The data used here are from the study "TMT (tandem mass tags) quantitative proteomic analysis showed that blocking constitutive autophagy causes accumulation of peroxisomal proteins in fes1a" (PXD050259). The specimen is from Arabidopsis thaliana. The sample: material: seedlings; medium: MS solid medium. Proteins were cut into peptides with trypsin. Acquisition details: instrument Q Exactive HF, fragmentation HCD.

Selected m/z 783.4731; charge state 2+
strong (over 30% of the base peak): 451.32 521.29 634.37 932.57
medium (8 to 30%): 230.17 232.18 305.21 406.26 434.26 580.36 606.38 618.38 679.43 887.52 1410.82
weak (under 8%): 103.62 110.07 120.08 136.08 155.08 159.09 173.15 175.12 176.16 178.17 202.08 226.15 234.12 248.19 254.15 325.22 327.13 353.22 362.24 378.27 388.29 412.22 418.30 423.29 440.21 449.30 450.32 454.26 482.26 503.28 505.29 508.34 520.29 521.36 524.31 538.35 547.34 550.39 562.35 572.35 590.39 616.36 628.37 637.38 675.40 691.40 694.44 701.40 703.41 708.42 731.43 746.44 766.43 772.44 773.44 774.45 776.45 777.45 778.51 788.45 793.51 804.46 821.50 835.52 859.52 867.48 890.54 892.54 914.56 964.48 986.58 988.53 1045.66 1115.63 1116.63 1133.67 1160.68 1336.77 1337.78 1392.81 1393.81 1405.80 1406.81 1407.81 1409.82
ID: (+304.21)-TDIPGVVEK(+304.21) 0.99
Mods: a TMTpro tag on the N-terminus and a TMTpro tag on K9
Elemental formula: C58[13C]14H122N12[15N]4O21
Precursor error: -0.3 ppm
Backbone bonds with an ion: 8 of 8
Measured neutral mass: 1564.932 Da
Residues the ladder does not order: none
Fragment assignments: [(521.29, "b2"), (932.57, "y6"), (634.37, "b3"), (451.32, "y1"), (580.36, "y2"), (305.21, "intact tag"), (679.43, "y3"), (406.26, "b1"), (606.38, "a3"), (887.52, "b6"), (788.45, "b5"), (859.52, "a6"), (254.15, "int PGV"), (1045.66, "y7"), (835.52, "y5"), (986.58, "b7"), (155.08, "int PG"), (482.26, "int PGVVE"), (353.22, "int PGVV"), (1116.63, "b8 iso1"), (378.27, "a1"), (1115.63, "b8"), (562.35, "y2-H2O"), (503.28, "b2-H2O"), (731.43, "b4"), (616.36, "b3-H2O"), (914.56, "y6-H2O"), (1160.68, "y8")]